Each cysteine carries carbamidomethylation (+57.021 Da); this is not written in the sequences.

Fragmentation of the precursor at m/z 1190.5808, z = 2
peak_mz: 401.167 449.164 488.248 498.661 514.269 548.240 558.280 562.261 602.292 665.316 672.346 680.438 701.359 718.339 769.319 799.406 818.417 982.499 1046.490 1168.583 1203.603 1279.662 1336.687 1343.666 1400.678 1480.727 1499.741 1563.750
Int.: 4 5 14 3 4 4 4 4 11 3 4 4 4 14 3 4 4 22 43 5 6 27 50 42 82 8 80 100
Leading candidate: VGIFDADVYGPSLPTM(+15.99)VNPESR (prob. 90%)
Mods: oxidation on M16
Chemical formula: C105H162N26O35S
Precursor error: +2.3 ppm
Matched intensity: 76%
Cleavages seen: 8 of 21
Organism: Arabidopsis thaliana
Measured neutral mass: 2379.147 Da
Order taken from the database: V1-D7, P11-L13, P14-M16, P19-R22
Ion assignments: 401.167 [internal DADV]; 488.248 [y4]; 514.269 [b5-H2O]; 602.292 [y5]; 672.346 [y12++]; 701.359 [y6]; 718.339 [b7]; 799.406 [b8-H2O]; 982.499 [y9-CH4SO]; 1046.490 [y9]; 1279.662 [y12-CH4SO]; 1336.687 [y13-CH4SO]; 1343.666 [y12]; 1400.678 [y13]; 1563.750 [y14]

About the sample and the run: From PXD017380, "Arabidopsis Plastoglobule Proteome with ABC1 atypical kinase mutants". The analysed material came from Arabidopsis thaliana. Experimental condition: strain: Col-0; time: 2.5 weeks growth; medium: soil, 16 hour photoperiod. Digestion: trypsin. Tandem mass spectra were obtained on Q Exactive.